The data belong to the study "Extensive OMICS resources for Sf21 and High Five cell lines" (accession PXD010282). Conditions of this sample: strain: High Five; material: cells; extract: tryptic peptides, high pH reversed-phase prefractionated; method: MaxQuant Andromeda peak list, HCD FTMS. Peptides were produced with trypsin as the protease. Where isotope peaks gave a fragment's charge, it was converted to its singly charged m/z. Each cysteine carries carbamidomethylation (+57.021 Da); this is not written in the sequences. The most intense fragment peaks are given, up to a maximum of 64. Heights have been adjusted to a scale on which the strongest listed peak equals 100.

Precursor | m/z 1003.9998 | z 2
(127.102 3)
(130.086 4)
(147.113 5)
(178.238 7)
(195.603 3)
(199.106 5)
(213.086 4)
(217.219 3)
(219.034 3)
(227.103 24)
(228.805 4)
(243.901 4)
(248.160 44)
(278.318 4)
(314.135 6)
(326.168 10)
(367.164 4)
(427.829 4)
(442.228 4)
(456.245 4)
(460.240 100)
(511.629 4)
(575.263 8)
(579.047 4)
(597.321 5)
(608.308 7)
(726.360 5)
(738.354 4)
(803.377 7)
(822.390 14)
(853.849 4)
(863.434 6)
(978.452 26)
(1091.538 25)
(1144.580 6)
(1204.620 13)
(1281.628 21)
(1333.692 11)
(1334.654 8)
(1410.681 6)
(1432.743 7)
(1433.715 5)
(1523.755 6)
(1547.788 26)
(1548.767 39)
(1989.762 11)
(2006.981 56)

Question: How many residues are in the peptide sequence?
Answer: Residue count: 18.

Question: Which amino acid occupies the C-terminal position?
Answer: That is lysine (K).

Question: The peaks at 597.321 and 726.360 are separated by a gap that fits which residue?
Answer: The residue mass of glutamate (E) is 129.043, which matches the gap of 129.039.

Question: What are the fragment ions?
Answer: 147.11 [y1], 248.16 [y2], 460.24 [y4], 575.26 [y5], 803.38 [y7], 1144.58 [y10], 1281.63 [y11], 1410.68 [y12], 1523.76 [y13], 227.10 [b2], 326.17 [b3], 597.32 [b6], 726.36 [b7], 863.43 [b8], 978.45 [b9], 1091.54 [b10], 1204.62 [b11], 1432.74 [b13], 1547.79 [b14], 130.09 [y1-NH3], 442.23 [y4-H2O], 199.11 [a2], 2006.98 [p], 213.09 [int DP], 314.14 [int PDT]

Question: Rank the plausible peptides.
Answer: PEVSALEHDIIEVDPDTK [firm]

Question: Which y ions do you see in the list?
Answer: y1, y2, y4, y5, y7, y10, y11, y12 and y13.